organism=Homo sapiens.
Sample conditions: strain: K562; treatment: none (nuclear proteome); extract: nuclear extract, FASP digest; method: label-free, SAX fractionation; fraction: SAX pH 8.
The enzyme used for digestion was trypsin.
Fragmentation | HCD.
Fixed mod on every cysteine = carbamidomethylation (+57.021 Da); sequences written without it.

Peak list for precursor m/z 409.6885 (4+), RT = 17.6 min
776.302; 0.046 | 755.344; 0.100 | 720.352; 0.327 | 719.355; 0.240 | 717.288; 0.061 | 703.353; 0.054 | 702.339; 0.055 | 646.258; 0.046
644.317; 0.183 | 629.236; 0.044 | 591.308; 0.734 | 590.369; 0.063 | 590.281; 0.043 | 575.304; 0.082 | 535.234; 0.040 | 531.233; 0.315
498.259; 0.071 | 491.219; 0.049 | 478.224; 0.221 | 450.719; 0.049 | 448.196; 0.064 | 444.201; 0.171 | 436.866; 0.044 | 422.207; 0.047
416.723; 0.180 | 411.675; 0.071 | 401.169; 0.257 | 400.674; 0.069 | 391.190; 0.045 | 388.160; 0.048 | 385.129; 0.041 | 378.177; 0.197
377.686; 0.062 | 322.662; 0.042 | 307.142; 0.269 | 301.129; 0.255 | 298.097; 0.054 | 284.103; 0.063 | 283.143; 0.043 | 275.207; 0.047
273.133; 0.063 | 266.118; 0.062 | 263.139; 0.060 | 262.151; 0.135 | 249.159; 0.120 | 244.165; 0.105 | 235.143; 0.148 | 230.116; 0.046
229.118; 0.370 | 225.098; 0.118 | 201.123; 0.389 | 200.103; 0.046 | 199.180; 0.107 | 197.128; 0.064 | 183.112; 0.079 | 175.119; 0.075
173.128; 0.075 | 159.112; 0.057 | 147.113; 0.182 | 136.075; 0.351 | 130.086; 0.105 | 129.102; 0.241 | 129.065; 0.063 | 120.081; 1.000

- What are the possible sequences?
  FYHSNSGAQLSHCK, probability 99%

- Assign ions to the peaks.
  {"Imm-F": 120.081, "y1-H2O": 129.102, "y1-NH3": 130.086, "Imm-Y": 136.075, "y1": 147.113, "y4 2+": 266.118, "a2": 283.143, "y2": 307.142, "y5 2+": 322.662, "y6-H2O 2+": 377.686, "y6-NH3 2+": 378.177, "int SHC": 385.129, "b7-H2O 2+": 388.160, "y7 2+": 422.207, "y3": 444.201, "b3": 448.196, "y8 2+": 450.719, "y4": 531.233, "y5": 644.317, "y6-NH3": 755.344, "b7-NH3": 776.302}